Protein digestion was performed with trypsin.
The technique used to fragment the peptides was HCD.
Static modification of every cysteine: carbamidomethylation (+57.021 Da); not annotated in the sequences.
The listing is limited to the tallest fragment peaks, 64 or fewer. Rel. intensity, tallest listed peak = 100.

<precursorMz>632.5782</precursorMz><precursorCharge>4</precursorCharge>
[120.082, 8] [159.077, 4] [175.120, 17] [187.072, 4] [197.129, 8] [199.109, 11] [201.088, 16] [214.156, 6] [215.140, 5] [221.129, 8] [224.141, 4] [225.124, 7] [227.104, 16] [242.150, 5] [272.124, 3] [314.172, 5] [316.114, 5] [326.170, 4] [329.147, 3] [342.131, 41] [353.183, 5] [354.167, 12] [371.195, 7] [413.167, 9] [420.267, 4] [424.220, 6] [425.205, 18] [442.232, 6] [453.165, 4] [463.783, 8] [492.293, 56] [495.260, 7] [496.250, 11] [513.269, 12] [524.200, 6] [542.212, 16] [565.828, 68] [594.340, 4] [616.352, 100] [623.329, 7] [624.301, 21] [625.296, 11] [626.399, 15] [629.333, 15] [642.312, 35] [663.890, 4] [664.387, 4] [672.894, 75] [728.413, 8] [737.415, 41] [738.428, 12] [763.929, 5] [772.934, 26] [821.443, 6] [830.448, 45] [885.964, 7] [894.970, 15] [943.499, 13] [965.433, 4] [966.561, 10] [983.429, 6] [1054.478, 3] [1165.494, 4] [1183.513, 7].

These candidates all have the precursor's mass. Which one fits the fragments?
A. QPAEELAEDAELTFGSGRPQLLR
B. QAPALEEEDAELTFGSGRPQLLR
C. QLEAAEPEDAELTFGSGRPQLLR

Choice C (QLEAAEPEDAELTFGSGRPQLLR). Matched b and y ions per candidate: 15 for A, 15 for B and 22 for C.

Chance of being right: 99%
Peaks accounted for: [(616.352, "y11++"), (672.894, "y12++"), (565.828, "y10++"), (492.293, "y9++"), (830.448, "y15++"), (342.131, "internal PED"), (737.415, "y13++"), (642.312, "b6"), (772.934, "y14++"), (624.301, "b6-H2O"), (425.205, "b4-NH3"), (175.120, "y1"), (227.104, "internal EP"), (201.088, "internal EA"), (542.212, "internal PEDAE"), (894.970, "y16++"), (629.333, "y17+++"), (626.399, "y5"), (943.499, "y17++"), (354.167, "b3-NH3"), (513.269, "b5"), (199.109, "internal EP-CO"), (966.561, "y9-NH3"), (413.167, "internal PEDA"), (463.783, "y8++"), (197.129, "internal LT-H2O"), (728.413, "y13-H2O++"), (120.082, "imm F"), (1183.513, "b11"), (495.260, "b5-H2O"), (371.195, "b3"), (225.124, "b2-NH3"), (885.964, "y16-H2O++"), (424.220, "b4-H2O"), (821.443, "y15-H2O++"), (214.156, "a2"), (442.232, "b4"), (983.429, "b9"), (242.150, "b2"), (215.140, "internal LT"), (316.114, "internal EDA"), (763.929, "y14-H2O++"), (314.172, "internal LEA"), (353.183, "b3-H2O"), (187.072, "internal DA"), (664.387, "y12-NH3++"), (420.267, "y7++"), (159.077, "internal DA-CO"), (224.141, "b2-H2O"), (965.433, "b9-H2O"), (663.890, "y12-H2O++"), (1054.478, "b10"), (272.124, "internal EAA")]